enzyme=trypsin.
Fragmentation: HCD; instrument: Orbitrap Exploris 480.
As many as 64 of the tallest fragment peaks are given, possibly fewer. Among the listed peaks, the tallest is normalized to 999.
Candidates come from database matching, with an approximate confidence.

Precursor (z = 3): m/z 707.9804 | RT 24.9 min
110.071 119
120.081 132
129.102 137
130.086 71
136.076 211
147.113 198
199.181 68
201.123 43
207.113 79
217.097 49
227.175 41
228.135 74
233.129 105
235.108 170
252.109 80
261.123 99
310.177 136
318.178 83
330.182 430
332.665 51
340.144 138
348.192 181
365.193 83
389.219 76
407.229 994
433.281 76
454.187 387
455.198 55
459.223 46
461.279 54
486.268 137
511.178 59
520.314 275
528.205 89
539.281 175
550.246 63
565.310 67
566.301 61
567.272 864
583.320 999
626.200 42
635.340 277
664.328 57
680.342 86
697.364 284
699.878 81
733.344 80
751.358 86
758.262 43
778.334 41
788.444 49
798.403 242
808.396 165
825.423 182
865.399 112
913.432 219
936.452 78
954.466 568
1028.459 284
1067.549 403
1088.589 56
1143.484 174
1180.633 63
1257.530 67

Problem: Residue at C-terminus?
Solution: Lysine [K].

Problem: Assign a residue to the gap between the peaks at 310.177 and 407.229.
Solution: The gap is 97.052, which matches proline (P), residue mass 97.053.

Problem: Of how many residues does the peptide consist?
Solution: 18 residues.

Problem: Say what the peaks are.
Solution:
y(1) 147.11
y(2) 310.18
y(3) 407.23
y(4) 520.31
y(5) 635.34
y(6) 798.40
y(7) 913.43
y(8) 1028.46
y(9) 1143.48
y(10) 1257.53
y(13)(2+) 778.33
b(3) 340.14
b(4) 454.19
b(5) 567.27
b(6) 664.33
b(6)(2+) 332.67
b(7) 751.36
b(8) 865.40
y(1)-18 129.10
y(1)-17 130.09
y(3)-18 389.22
b(5)-17 550.25
b(7)-18 733.34
NL internal 228.14
PY-28 internal 233.13
HN internal 252.11
PY internal 261.12
HNL internal 365.19
PSNND internal 528.21
immonium H 110.07
immonium Y 136.08

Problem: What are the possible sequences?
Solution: AMHNLPSNNDDDYDLPYK
Confidence: secure
Further peaks fit a co-eluting peptide: FSIIEQNPPAGNK/2 at m/z 707.87, with b(2) 235.11, y(3) 318.18, b(3) 348.19, b(4) 461.28, y(5) 486.27, y(6) 583.32, y(7) 697.36, y(8) 825.42, y(9) 954.47, y(10) 1067.55, y(11) 1180.63